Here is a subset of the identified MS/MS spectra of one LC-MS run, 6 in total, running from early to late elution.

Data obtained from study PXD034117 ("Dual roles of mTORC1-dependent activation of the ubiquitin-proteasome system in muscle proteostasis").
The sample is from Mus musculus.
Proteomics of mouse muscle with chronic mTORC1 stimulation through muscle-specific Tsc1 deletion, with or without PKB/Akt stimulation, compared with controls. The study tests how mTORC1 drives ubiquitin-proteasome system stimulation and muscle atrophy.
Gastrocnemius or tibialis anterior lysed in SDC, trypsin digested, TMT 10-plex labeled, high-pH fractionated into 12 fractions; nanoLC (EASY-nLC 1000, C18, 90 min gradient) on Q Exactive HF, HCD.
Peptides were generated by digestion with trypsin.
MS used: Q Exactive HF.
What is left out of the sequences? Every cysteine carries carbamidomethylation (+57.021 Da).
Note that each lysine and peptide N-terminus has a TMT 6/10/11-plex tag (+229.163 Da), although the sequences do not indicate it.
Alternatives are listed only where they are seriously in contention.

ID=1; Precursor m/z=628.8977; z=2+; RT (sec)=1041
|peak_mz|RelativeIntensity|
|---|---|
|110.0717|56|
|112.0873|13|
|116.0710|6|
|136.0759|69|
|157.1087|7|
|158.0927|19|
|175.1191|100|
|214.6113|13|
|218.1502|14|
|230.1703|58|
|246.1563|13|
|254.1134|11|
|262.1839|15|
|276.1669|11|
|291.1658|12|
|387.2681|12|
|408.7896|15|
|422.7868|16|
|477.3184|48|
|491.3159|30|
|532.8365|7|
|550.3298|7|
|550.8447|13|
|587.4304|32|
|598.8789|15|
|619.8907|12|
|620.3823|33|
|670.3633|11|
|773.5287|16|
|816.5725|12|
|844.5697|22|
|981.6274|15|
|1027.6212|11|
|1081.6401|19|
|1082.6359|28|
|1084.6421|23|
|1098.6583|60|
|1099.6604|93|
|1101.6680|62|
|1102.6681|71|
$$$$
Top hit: KVSAHTR (confidence 0.99)
Identified fragments:
- y1, 175.1191
- cleaved tag, 230.1703
- H immonium, 110.0717
- parent-17^2, 620.3823
- b1, 587.4304
- b5^2, 491.3159
- b4, 844.5697
- y1-17, 158.0927
- b4^2, 422.7868
- b3, 773.5287
- b5, 981.6274
- R-17 immonium, 112.0873
- parent-18^2, 619.8907
- a4, 816.5725
- y2, 276.1669
- y6, 670.3633
- b6-18^2, 532.8365
- y1-18, 157.1087

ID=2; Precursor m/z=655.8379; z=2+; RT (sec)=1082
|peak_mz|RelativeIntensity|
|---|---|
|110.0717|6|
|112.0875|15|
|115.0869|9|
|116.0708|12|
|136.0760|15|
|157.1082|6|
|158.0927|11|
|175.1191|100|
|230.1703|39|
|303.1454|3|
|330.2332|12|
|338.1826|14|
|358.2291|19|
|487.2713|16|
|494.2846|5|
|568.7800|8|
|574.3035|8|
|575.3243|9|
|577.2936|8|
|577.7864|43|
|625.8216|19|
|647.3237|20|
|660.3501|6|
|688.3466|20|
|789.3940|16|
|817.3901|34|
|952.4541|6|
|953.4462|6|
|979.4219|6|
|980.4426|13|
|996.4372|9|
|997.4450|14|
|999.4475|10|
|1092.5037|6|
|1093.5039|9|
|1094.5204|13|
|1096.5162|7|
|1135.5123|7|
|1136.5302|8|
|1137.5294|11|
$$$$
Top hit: QESNEYRR (confidence 0.99)
Identified fragments:
- y1, 175.1191
- cleaved tag, 230.1703
- b5, 817.3901
- b4, 688.3466
- parent-17^2, 647.3237
- b1, 358.2291
- b2, 487.2713
- a5, 789.3940
- Y immonium, 136.0760
- R-17 immonium, 112.0875
- a1, 330.2332
- y1-17, 158.0927
- b7^2, 568.7800
- b3, 574.3035
- y1-18, 157.1082
- a4, 660.3501
- y7, 953.4462
- y3, 494.2846

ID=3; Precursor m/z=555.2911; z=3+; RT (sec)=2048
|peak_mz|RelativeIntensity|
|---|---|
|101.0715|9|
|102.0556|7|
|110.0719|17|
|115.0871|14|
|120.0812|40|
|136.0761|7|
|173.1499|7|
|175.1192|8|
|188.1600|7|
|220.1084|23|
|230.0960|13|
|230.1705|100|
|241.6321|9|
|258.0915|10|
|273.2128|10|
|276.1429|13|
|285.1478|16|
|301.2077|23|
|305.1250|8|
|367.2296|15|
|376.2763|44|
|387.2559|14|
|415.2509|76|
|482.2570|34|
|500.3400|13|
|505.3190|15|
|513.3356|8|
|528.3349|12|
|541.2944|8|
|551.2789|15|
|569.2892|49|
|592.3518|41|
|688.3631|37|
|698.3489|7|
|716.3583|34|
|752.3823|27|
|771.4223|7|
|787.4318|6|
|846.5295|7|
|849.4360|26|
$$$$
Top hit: HDSFVPCSEK (confidence 0.99)
Identified fragments:
- cleaved tag, 230.1705
- b3, 569.2892
- y1, 376.2763
- y3, 592.3518
- F immonium, 120.0812
- a4, 688.3631
- b2, 482.2570
- b4, 716.3583
- y4, 752.3823
- y5, 849.4360
- H immonium, 110.0719
- b3^2, 285.1478
- b1, 367.2296
- b3-18, 551.2789
- y2, 505.3190
- b3-18^2, 276.1429
- internal-PC-28, 230.0960
- internal-PC, 258.0915
- b2^2, 241.6321
- a3, 541.2944
- b4-18, 698.3489
- E immonium, 102.0556

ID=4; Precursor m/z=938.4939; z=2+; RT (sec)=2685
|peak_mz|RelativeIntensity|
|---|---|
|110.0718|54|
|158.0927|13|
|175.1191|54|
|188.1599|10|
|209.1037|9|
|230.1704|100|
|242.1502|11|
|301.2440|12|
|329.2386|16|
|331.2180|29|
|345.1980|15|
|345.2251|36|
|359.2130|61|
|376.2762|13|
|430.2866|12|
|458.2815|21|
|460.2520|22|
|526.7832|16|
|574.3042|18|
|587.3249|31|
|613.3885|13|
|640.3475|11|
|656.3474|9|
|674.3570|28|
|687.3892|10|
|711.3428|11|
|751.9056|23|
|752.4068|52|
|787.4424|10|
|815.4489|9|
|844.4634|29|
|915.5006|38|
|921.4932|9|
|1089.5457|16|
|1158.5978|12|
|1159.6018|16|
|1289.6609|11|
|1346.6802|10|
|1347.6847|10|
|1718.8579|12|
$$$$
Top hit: EVESIGAHLNAYSTR (confidence 0.99)
Identified fragments:
- cleaved tag, 230.1704
- b1, 359.2130
- H immonium, 110.0718
- y1, 175.1191
- b7, 915.5006
- b3, 587.3249
- a1, 331.2180
- b6, 844.4634
- b4, 674.3570
- b2, 458.2815
- b8^2, 526.7832
- y10, 1089.5457
- y1-17, 158.0927
- a2, 430.2866
- internal-IGA, 242.1502
- y12, 1289.6609
- b10^2, 640.3475
- y6, 711.3428
- b5, 787.4424
- b4-18, 656.3474
- internal-AH, 209.1037

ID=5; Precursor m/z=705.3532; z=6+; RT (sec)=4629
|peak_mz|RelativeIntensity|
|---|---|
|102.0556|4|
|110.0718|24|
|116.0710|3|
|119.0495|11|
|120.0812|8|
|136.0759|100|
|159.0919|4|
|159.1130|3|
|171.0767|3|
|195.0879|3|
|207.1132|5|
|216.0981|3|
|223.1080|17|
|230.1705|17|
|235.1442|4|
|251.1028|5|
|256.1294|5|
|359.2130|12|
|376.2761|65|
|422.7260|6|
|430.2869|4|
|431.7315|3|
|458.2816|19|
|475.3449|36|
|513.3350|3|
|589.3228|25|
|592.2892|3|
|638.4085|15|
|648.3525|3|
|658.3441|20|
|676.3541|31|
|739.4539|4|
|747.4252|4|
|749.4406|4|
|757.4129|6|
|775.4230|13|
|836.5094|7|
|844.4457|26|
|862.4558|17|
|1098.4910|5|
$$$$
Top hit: EVMSVSYASTNLEWLHGCPPPYHTFEEPTYVK (confidence 0.90)
Identified fragments:
- Y immonium, 136.0759
- y1, 376.2761
- y2, 475.3449
- b4, 676.3541
- b6-18, 844.4457
- b3, 589.3228
- H immonium, 110.0718
- b4-18, 658.3441
- b2, 458.2816
- cleaved tag, 230.1705
- internal-SY-28, 223.1080
- b6, 862.4558
- y3, 638.4085
- b5, 775.4230
- b1, 359.2130
- F immonium, 120.0812
- y5, 836.5094
- b5-18, 757.4129
- internal-SY, 251.1028
- W immonium, 159.0919
- y4, 739.4539
- a5, 747.4252
- a2, 430.2869
- E immonium, 102.0556
- internal-HG, 195.0879
- internal-TN, 216.0981
- internal-PPPYH, 592.2892

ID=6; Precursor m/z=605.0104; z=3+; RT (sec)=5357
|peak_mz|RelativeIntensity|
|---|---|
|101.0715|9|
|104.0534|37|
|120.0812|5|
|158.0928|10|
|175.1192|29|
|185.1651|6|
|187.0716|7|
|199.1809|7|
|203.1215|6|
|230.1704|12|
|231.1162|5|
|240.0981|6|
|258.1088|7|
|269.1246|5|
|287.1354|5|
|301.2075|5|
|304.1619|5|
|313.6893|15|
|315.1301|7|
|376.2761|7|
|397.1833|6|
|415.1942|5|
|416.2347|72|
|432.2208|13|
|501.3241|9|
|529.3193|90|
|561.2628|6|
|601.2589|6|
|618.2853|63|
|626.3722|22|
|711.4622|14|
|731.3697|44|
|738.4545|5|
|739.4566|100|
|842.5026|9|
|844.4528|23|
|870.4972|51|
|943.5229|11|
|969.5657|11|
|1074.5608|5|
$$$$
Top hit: ADIPLMVIIGEQER (confidence 0.99)
Identified fragments:
- b5, 739.4566
- b3, 529.3193
- b2, 416.2347
- y5, 618.2853
- b6, 870.4972
- y6, 731.3697
- M immonium, 104.0534
- y1, 175.1192
- y7, 844.4528
- b4, 626.3722
- a5, 711.4622
- y3, 432.2208
- cleaved tag, 230.1704
- b7, 969.5657
- y8, 943.5229
- y1-17, 158.0928
- Q immonium, 101.0715
- a3, 501.3241
- a6, 842.5026
- internal-GEQ, 315.1301
- internal-GE, 187.0716
- internal-EQ, 258.1088
- y4, 561.2628
- internal-EQ-18, 240.0981
- y5-17, 601.2589
- internal-MV-28, 203.1215
- y9, 1074.5608
- internal-MV, 231.1162
- b1, 301.2075
- y2-17, 287.1354
- y3-17, 415.1942
- y2, 304.1619